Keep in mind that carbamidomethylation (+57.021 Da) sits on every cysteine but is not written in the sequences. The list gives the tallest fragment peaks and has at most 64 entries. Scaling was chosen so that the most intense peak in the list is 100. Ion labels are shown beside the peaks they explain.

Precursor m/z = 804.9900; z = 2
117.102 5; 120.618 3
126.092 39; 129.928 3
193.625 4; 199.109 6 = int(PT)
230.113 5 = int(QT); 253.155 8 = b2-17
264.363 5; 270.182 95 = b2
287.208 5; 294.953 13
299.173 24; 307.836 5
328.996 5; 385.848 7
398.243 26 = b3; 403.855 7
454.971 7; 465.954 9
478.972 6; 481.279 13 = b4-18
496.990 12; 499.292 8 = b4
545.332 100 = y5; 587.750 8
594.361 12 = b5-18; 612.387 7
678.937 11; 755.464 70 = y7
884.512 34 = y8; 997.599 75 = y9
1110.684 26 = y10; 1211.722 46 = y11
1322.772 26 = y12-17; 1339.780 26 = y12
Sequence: [Acetyl]-VKQTILEPIPTSLK
Reliability: 95%
Mods: acetylation on the N-terminus | Molecular formula: C74H129N17O22 | Calculated mass: 1607.9498 Da | Backbone bonds with an ion: 7 of 13 | Protein match: Single-strand DNA endonuclease ASTE1 (ASTE1, Q2TB18) | Residues: 450-463 | Protein's organism: Homo sapiens | Observed mass: 1607.965 Da | Order taken from the database: V1-K2, P8-I9, P10-K14

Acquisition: Source species: Homo sapiens. Proteins were proteolysed with trypsin. MS2 fragmentation method: HCD.